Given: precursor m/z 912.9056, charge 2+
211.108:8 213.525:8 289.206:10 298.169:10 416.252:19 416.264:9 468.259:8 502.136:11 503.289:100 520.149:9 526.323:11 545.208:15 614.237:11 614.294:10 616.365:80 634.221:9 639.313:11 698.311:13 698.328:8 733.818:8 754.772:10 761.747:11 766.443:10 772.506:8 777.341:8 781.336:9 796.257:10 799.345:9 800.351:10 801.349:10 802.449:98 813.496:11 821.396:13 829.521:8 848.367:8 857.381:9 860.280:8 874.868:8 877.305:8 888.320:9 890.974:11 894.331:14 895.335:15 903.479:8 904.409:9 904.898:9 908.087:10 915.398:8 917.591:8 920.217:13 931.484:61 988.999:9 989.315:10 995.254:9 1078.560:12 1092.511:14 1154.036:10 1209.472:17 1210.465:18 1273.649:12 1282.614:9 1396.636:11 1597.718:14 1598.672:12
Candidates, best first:
1) NISDDSDFEWLSQLR - good, 90%
Mods: none; Elemental formula: C79H117N21O29; Calculated mass: 1823.8326 Da; Precursor error: -19.7 ppm; Explained intensity: 52%; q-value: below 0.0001; Observed mass: 1823.797 Da
Interpreted peaks: y4+ = 503.29, y6+ = 802.45, y5+ = 616.37, y7+ = 931.48, b10+ iso1 = 1210.47, b10+ = 1209.47, b5+ = 545.21, b8+ iso1 = 895.34, y13+ = 1597.72, b8+ = 894.33, y8+ = 1078.56, b6-H2O+ = 614.24, y13++ = 799.35, y3+ = 416.26, p-NH3++ = 904.41, b8-NH3+ = 877.31, b2-NH3+ = 211.11, y11++ = 698.33

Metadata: Conditions of this sample: organism: Macaca fascicularis; material: sperm. Proteins were subjected to digestion with trypsin. Instrument = timsTOF Pro.